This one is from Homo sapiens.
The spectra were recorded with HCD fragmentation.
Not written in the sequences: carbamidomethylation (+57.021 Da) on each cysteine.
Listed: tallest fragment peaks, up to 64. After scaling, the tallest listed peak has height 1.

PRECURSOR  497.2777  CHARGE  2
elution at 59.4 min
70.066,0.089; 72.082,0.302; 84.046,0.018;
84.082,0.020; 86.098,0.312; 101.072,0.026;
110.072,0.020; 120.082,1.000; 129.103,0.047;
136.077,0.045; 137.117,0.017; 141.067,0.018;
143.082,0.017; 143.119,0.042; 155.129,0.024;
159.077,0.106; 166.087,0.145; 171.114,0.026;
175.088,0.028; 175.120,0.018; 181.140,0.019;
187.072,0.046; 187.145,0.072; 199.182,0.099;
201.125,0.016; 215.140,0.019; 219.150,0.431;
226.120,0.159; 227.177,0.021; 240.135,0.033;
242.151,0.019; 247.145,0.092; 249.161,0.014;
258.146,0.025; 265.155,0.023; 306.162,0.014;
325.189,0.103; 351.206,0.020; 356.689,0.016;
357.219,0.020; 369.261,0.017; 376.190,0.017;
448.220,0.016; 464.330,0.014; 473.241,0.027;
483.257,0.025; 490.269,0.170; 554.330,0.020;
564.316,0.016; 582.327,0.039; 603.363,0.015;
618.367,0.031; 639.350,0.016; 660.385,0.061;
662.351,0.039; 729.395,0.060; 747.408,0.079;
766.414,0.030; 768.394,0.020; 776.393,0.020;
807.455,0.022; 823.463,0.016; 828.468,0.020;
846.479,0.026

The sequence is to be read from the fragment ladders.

The precursor sits at m/z 497.2777 with charge 2+, so the neutral mass is 992.541 Da.

y series | from C-terminus | start H2O + H+ (19.018):
y1 166.087: +147.069 = F
y2 265.155: +99.068 = V
y4 490.269: +225.114 = a gap that could be P + Q
y5 618.367: +128.098 = K
y6 747.408: +129.041 = E
y7 846.479: +99.071 = V
Remainder from the last y ion to MH+: 147.07 = F

b series | from N-terminus | start H+ (1.007):
b2 247.145: +246.138 = a gap that could be F + V
b3 376.190: +129.045 = E
b 729.395: +353.205 = a gap of unknown composition
b 828.468: +99.073 = V
From the final b ion to the full peptide (MH+, water subtracted): 147.07 = F

Reading, N- to C-terminus: FVEK<225.114>VF (unresolved stretches are given as masses).

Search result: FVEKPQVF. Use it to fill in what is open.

- PQ: calculated 225.111, observed 225.114
Calculated mass 992.533 Da; observed 992.541 Da.

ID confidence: 99%
Annotated peaks: 166.087: y1; 265.155: y2; 490.269: y4; 618.367: y5; 747.408: y6; 846.479: y7; 247.145: b2; 376.190: b3; 729.395: b6; 828.468: b7; 473.241: y4-17; 356.689: b6-17(2+); 219.150: a2; 226.120: internal PQ; 240.135: internal EK-18; 258.146: internal EK; 325.189: internal PQV; 483.257: internal EKPQ; 70.066: imm(P); 72.082: imm(V); 84.046: imm(E-18); 84.082: imm(K-17); 101.072: imm(Q); 120.082: imm(F)